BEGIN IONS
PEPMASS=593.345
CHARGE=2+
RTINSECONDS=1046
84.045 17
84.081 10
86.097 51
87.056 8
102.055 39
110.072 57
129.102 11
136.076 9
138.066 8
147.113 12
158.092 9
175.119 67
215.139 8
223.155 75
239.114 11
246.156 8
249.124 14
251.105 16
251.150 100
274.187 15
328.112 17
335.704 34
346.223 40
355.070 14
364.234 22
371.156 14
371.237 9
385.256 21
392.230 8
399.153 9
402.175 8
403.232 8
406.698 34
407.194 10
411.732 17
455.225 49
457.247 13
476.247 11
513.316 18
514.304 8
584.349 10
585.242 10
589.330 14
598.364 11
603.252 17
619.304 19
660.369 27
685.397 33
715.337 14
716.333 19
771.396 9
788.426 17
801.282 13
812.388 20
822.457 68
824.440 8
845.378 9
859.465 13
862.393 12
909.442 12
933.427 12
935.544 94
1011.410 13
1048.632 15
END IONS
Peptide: HLIHSLNPVR (high)
Mods: none
Chemical formula: C53H88N18O13
Calculated mass: 1184.6778 Da
Cleavages seen: 8 of 9
Protein match: Probable serine carboxypeptidase CPVL (CPVL, Q9H3G5)
Location: 215-224
Taxon: Homo sapiens
Measured neutral mass: 1184.675 Da
Matched peaks: [(86.10, "immonium L/I"), (87.06, "immonium N"), (110.07, "immonium H"), (158.09, "y1-NH3"), (175.12, "y1"), (223.16, "a2"), (251.15, "b2"), (274.19, "y2"), (346.22, "b3-H2O"), (364.23, "b3"), (371.24, "y3"), (411.73, "y7++"), (598.36, "y5"), (685.40, "y6"), (822.46, "y7"), (935.54, "y8"), (1048.63, "y9")]

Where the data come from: The biological material was derived from Homo sapiens. Conditions of this sample: run type: fraction series; strain: Hep3B; material: cells; health: hepatocellular carcinoma; method: Q Exactive, data-dependent LC-MS/MS; fraction: fraction 14. Fragmentation = HCD.